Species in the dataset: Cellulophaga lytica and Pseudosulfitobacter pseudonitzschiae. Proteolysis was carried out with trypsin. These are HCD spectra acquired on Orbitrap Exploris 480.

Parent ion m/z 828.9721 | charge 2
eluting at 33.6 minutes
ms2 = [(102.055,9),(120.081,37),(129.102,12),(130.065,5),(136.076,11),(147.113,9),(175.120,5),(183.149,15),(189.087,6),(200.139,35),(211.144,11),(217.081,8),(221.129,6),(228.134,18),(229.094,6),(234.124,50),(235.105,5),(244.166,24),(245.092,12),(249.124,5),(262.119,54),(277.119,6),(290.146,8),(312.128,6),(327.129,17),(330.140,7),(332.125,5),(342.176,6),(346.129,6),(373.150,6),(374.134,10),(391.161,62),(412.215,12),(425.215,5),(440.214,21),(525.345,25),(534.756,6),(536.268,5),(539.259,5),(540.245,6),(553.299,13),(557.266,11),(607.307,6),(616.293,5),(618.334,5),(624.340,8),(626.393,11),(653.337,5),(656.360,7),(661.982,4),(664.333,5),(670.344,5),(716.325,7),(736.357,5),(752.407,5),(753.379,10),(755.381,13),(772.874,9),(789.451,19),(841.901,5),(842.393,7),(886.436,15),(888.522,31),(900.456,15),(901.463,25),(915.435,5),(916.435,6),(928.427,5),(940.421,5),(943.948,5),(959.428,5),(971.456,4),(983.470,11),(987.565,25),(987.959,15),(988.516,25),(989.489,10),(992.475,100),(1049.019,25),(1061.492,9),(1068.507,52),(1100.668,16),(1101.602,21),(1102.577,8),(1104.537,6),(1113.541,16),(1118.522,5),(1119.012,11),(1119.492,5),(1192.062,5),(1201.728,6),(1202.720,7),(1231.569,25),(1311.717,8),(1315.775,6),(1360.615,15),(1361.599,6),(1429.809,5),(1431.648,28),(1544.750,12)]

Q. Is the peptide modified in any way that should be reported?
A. No, there is none to report.

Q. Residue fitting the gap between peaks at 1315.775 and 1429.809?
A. Spacing 114.034 -> asparagine (N), residue mass 114.043.

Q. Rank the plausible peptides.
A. NINNTLVVYTPALPK (firm)

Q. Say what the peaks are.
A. y1 at 147.113, y2 at 244.166, y5 at 525.345, y6 at 626.393, y7 at 789.451, y8 at 888.522, y10 at 1100.668, y11 at 1201.728, y12 at 1315.775, y13 at 1429.809, b2 at 228.134, b3 at 342.176, b5 at 557.266, b6 at 670.344, y1-H2O at 129.102, b5-H2O at 539.259, b5-NH3 at 540.245, b6-NH3 at 653.337, b7-NH3 at 752.407, a2 at 200.139, immonium Y at 136.076